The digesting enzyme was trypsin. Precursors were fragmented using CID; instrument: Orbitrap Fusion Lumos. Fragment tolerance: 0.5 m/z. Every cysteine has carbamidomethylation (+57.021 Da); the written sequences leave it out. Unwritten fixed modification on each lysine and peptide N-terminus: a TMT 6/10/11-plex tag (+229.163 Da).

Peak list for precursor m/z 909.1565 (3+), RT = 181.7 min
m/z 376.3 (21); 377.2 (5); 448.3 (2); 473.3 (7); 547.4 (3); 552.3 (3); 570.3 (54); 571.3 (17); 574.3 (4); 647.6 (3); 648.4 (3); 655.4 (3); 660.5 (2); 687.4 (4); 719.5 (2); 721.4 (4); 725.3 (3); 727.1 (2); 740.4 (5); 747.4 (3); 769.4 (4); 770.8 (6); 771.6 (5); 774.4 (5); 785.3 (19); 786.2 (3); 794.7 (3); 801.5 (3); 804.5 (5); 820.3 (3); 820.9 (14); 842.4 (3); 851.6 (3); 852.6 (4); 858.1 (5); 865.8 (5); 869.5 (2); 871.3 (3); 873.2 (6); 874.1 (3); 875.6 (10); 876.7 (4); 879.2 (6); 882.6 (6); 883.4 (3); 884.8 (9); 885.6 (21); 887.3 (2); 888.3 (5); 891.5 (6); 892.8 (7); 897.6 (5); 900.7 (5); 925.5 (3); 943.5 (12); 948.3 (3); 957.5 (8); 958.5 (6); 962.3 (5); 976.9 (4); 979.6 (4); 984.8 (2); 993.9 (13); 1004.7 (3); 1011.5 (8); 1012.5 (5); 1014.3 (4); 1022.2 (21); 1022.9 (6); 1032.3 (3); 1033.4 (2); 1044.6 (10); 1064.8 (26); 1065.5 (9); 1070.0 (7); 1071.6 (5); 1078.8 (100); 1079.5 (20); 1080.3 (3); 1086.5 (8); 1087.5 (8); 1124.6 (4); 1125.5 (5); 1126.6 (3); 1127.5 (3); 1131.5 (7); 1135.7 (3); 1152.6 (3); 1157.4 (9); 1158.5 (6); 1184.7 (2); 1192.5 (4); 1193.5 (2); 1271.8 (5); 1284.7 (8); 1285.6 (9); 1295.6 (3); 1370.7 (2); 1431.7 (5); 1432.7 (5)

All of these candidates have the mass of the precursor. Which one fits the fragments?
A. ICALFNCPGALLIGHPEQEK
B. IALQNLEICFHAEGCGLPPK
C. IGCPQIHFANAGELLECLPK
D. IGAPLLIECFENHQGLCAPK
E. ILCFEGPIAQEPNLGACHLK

B

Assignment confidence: 0.99
Fragment ions:
376.3  y1
377.2  y1 isotope
473.3  y2
570.3  y3
571.3  y3 isotope
655.4  b4
721.4  y11^2
740.4  y5
769.4  b5
785.3  b11^2
820.9  b12^2
882.6  b6
884.8  b13^2
957.5  y7
958.5  y7 isotope
993.9  b15^2
1011.5  b7
1012.5  b7 isotope
1022.2  b16^2
1078.8  b17^2
1086.5  y8
1124.6  b8
1284.7  b9
1431.7  b10
1432.7  b10 isotope